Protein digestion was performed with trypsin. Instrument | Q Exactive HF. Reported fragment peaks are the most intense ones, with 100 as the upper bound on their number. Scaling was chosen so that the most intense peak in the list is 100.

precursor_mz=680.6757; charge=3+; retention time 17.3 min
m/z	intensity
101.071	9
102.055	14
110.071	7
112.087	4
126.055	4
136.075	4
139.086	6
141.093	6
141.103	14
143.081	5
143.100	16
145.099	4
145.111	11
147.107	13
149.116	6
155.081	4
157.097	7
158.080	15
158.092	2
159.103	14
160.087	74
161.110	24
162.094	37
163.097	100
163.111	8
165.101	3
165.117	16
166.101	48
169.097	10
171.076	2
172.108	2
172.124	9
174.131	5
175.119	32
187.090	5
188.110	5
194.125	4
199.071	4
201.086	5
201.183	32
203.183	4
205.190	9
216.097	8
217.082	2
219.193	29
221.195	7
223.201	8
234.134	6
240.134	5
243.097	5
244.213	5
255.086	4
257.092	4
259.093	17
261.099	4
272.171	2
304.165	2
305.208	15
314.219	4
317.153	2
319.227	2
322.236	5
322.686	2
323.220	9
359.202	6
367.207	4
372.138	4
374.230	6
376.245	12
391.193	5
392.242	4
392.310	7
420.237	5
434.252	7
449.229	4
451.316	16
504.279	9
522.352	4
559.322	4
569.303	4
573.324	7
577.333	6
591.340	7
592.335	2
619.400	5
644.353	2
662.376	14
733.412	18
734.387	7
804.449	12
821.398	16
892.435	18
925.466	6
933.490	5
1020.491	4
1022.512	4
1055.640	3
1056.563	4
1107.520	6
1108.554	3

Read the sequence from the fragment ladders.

With a charge of 3+, the precursor at m/z 680.6757 amounts to 2039.005 Da as a neutral molecule.

y series from the C-terminal end, starting value H2O + H+ (19.018):
y1 175.119: +156.101 = R
y2 304.165: +129.046 = E
y3 391.193: +87.028 = S
y4 504.279: +113.086 = L/I
y ion 821.398: +317.119 = a gap that could be M + W
y ion 892.435: +71.037 = A
y ion 1020.491: +128.056 = Q
y ion 1107.520: +87.029 = S
The gap from the last y ion to the whole peptide (MH+) is 932.49, which corresponds to a gap of unknown composition

With a proton (1.007) as the starting point, the b ladder from the N-terminus reads:
b1 376.245: +375.238 = A with the terminal +304.21
b3 591.340: +215.095 = a gap that could be N + T, or Q + S
b4 662.376: +71.036 = A
b5 733.412: +71.036 = A
b6 804.449: +71.037 = A
b7 933.490: +129.041 = E

The steps fix (itraq8)-A[215.095 Da]AAAESQA[317.119 Da]LSER, where a mass stands for residues that they leave open. Any L could be I.

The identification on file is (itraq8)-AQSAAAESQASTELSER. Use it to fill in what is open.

- QS: calculated 215.091, observed 215.095
- STE: calculated 317.122, observed 317.119
The whole peptide comes to 2039.007 Da, against 2039.005 measured.

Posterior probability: 0.99
Fragment matches: {"Imm-Q": 101.071, "Imm-E": 102.055, "Imm-R-NH3": 112.087, "y1-NH3": 158.092, "y1": 175.119, "y2": 304.165, "b1": 376.245, "y3": 391.193, "y4": 504.279, "b3-H2O": 573.324, "b3": 591.340, "b4": 662.376, "b5": 733.412, "b6": 804.449, "y7": 821.398, "y8": 892.435, "b7": 933.490, "y9": 1020.491, "y10": 1107.520}